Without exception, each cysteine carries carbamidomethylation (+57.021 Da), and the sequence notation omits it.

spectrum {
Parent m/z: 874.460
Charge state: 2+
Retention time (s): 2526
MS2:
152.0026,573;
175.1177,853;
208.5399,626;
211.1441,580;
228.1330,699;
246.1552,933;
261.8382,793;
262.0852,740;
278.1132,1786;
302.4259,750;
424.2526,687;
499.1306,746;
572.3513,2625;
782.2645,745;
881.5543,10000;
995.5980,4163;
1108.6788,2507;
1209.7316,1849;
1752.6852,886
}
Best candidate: YNNM(ox)TLNPLVINVAR, 99%
Chemical formula: C76H126N22O23S
Theoretical neutral mass: 1746.9087 Da
Intensity explained: 84%
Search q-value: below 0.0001
Species: Flavobacterium johnsoniae
Residues the ladder does not order: Y1-N2, N3-M4, P8-V10, I11-V13
Peak identities:
y1	175.1177
int. PL	211.1441
int. LN	228.1330
y2	246.1552
int. NM(ox)	262.0852
b2	278.1132
int. NPLV	424.2526
y5	572.3513
y8	881.5543
y9	995.5980
y10	1108.6788
y11	1209.7316

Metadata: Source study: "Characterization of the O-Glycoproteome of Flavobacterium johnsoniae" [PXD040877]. The sample was sourced from Flavobacterium johnsoniae UW101. The sample: strain: UW101; extract: SDS-PAGE gel bands, trypsin digest. Peptides were generated by digestion with trypsin. The mass spectrometer was Orbitrap Fusion Lumos.